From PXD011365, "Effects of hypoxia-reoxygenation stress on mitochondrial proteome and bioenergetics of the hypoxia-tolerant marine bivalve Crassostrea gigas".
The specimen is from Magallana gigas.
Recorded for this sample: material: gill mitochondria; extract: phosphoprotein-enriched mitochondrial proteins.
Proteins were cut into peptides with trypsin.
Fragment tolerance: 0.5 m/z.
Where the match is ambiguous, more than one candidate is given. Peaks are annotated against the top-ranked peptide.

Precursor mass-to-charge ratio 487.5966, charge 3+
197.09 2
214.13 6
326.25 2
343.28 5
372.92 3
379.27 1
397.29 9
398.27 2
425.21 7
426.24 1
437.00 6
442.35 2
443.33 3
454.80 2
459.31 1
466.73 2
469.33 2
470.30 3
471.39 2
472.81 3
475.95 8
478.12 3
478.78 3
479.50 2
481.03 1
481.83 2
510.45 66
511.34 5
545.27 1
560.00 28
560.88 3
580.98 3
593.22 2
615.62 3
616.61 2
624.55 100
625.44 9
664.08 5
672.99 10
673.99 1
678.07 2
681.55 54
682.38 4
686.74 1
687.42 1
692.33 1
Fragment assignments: b2 at 214.13 | b3 at 343.28 | y5 2+ at 372.92 | y6 2+ at 437.00 | b4 at 442.35 | y7 2+ at 510.45 | y8 2+ at 560.00 | y9 2+ at 624.55 | y10 2+ at 681.55
Peptide call: VNEVFQWLNRR
How sure: 99%
Mods: none | Formula: C66H101N21O17 | Matched intensity: 70% | Cleavages seen: 6 of 10 | Protein match: ATP synthase subunit f, mitochondrial (A0A8W8NDX9) | Residues: 43-53 | Organism: Magallana gigas | Precursor neutral mass: 1459.768 Da | Order taken from the database: W7-R11